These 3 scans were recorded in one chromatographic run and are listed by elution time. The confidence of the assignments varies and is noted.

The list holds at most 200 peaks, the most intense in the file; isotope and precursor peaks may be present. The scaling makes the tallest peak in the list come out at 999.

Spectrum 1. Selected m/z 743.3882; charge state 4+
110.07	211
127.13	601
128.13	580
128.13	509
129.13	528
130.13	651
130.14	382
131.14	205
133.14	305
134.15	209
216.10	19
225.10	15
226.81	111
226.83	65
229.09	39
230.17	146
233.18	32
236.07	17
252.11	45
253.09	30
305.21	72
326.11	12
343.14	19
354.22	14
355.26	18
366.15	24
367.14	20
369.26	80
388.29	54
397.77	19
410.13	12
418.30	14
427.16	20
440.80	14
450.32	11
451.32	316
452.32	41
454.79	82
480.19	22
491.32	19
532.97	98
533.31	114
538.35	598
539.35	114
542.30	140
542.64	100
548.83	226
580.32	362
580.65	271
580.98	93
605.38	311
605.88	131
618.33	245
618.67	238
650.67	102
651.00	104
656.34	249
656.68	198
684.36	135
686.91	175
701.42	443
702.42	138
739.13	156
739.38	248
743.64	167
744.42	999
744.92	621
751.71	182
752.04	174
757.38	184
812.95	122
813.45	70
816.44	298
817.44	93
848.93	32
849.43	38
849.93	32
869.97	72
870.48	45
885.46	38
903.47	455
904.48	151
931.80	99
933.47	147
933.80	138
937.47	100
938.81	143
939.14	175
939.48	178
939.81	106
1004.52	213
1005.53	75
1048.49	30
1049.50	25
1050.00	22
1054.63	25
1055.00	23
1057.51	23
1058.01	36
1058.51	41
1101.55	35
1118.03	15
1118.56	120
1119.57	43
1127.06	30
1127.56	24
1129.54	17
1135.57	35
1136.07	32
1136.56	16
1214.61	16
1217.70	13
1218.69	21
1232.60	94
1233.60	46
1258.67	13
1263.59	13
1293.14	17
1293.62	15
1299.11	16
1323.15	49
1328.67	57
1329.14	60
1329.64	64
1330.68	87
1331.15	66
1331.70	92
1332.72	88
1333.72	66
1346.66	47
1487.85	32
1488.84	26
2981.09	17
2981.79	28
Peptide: [+304.2071]-K[+304.2071]GNTSLYDHNNNTSDYSK[+304.2071]
Chance of being right: 99%
Alternative assignments: none
Explained intensity: 68%
Peak labels:
* 110.07 = immonium H
* 127.13 = tag reporter
* 128.13 = tag reporter
* 128.13 = tag reporter
* 129.13 = tag reporter
* 130.13 = tag reporter
* 130.14 = tag reporter
* 131.14 = tag reporter
* 133.14 = tag reporter
* 134.15 = tag reporter
* 216.10 = int(NT)
* 225.10 = int(DH-CO)
* 229.09 = int(NN)
* 252.11 = int(HN)
* 253.09 = int(DH)
* 305.21 = whole tag
* 343.14 = int(NNN)
* 366.15 = int(HNN)
* 367.14 = int(DHN)
* 369.26 = b1++
* 397.77 = b2++
* 451.32 = y1
* 452.32 = y1 isotope
* 454.79 = b3++
* 480.19 = int(HNNN)
* 538.35 = y2
* 539.35 = y2 isotope
* 542.30 = b9+++
* 542.64 = b9+++ isotope
* 548.83 = b5++
* 580.32 = b10+++
* 580.65 = b10+++ isotope
* 580.98 = b10+++ 2nd isotope
* 605.38 = b6++
* 605.88 = b6++ isotope
* 618.33 = b11+++
* 618.67 = b11+++ isotope
* 656.34 = b12+++
* 656.68 = b12+++ isotope
* 686.91 = b7++
* 701.42 = y3
* 702.42 = y3 isotope
* 739.13 = prec-NH3++++
* 739.38 = prec-NH3++++ isotope
* 757.38 = b15+++
* 812.95 = b9++
* 813.45 = b9++ isotope
* 816.44 = y4
* 817.44 = y4 isotope
* 869.97 = b10++
* 870.48 = b10++ isotope
* 885.46 = y5-H2O
* 903.47 = y5
* 904.48 = y5 isotope
* 1004.52 = y6
* 1005.53 = y6 isotope
* 1101.55 = y7-NH3
* 1118.56 = y7
* 1119.57 = y7 isotope
* 1127.06 = b15-NH3++
* 1127.56 = b15-NH3++ isotope
* 1135.57 = b15++
* 1136.07 = b15++ isotope
* 1136.56 = b15++ 2nd isotope
* 1232.60 = y8
* 1233.60 = y8 isotope
* 1346.66 = y9
* 1487.85 = b8
* 1488.84 = b8 isotope

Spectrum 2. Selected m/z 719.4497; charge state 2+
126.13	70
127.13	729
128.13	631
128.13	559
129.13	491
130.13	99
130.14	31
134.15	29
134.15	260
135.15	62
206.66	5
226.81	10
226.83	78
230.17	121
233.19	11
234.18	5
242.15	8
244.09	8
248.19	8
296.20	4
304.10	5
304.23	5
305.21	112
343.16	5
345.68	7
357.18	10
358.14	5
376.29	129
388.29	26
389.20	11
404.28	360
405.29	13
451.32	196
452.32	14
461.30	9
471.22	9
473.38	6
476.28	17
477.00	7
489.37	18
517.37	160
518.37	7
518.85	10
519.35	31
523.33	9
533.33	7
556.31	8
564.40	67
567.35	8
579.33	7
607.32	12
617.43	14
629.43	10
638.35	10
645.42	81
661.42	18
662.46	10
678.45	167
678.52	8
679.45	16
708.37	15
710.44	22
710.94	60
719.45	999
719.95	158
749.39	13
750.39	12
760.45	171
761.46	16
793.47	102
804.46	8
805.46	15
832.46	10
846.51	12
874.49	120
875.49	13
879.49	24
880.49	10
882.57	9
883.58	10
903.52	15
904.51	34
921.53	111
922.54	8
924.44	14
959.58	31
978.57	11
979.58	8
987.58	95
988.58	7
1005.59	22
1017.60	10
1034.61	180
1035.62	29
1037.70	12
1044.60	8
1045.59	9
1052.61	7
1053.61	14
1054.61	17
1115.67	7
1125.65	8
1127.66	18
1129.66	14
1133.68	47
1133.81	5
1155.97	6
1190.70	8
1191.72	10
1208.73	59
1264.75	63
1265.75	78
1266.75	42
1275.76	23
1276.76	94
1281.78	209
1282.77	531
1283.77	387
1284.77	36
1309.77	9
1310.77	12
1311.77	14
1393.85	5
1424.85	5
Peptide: [+304.2071]-VIQDNLK[+304.2071]
Chance of being right: 99%
Alternative assignments: none
Explained intensity: 73%
Peak labels:
* 126.13 = tag reporter
* 127.13 = tag reporter
* 128.13 = tag reporter
* 128.13 = tag reporter
* 129.13 = tag reporter
* 130.13 = tag reporter
* 130.14 = tag reporter
* 134.15 = tag reporter
* 134.15 = tag reporter
* 135.15 = tag reporter
* 242.15 = int(IQ)
* 244.09 = int(QD)
* 305.21 = whole tag
* 343.16 = int(DNL)
* 357.18 = int(IQD)
* 358.14 = int(QDN)
* 376.29 = a1
* 404.28 = b1
* 405.29 = b1 isotope
* 451.32 = y1
* 452.32 = y1 isotope
* 471.22 = int(IQDN)
* 489.37 = a2
* 517.37 = b2
* 518.37 = b2 isotope
* 564.40 = y2
* 617.43 = a3
* 645.42 = b3
* 661.42 = y3-NH3
* 678.45 = y3
* 679.45 = y3 isotope
* 710.44 = prec-H2O++
* 710.94 = prec-NH3++
* 719.45 = prec++
* 719.95 = prec++ isotope
* 760.45 = b4
* 761.46 = b4 isotope
* 793.47 = y4
* 874.49 = b5
* 875.49 = b5 isotope
* 903.52 = y5-H2O
* 904.51 = y5-NH3
* 921.53 = y5
* 922.54 = y5 isotope
* 959.58 = a6
* 987.58 = b6
* 988.58 = b6 isotope
* 1017.60 = y6-NH3
* 1034.61 = y6
* 1035.62 = y6 isotope
Another precursor seems to contribute: [+304.2071]-GNMTSEMDGAIAYGHPGK[+304.2071]K[+304.2071] (4+, m/z 719.88): b2 476.28, b3 607.32, b4 708.37, b6 924.44, y4 1037.70

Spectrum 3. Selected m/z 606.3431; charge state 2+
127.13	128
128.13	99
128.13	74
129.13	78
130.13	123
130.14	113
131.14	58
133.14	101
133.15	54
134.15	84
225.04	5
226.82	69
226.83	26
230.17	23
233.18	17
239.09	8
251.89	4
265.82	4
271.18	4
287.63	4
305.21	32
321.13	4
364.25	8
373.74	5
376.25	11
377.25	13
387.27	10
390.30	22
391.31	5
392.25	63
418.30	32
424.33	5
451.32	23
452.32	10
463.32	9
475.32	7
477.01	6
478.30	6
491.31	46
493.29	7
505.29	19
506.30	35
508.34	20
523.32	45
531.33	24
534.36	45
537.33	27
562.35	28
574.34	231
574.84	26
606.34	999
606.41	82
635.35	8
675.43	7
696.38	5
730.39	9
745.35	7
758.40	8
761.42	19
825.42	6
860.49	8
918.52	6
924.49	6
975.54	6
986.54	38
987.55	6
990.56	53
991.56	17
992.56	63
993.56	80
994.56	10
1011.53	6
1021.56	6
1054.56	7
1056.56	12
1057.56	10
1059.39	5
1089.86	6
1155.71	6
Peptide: [+304.2071]-IMM[+15.9949]EVIR
Chance of being right: 60%
Alternative assignments: [+304.2071]-IM[+15.9949]MEVIR (30%)
Too few site-determining ions to place the modification firmly.
Peak labels (best match):
* 127.13 = tag reporter
* 128.13 = tag reporter
* 128.13 = tag reporter
* 129.13 = tag reporter
* 130.13 = tag reporter
* 130.14 = tag reporter
* 131.14 = tag reporter
* 133.14 = tag reporter
* 133.15 = tag reporter
* 134.15 = tag reporter
* 271.18 = y2-NH3
* 305.21 = whole tag
* 387.27 = y3
* 390.30 = a1
* 391.31 = a1 isotope
* 418.30 = b1
* 531.33 = b2-H2O
* 574.34 = prec-CH4SO++
* 574.84 = prec-CH4SO++ isotope
* 606.34 = prec++
* 696.38 = b3
* 730.39 = y6-CH4SO
* 761.42 = b4-CH4SO
* 825.42 = b4
* 924.49 = b5

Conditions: Proteins were subjected to digestion with trypsin. Data were collected on Orbitrap Fusion Lumos.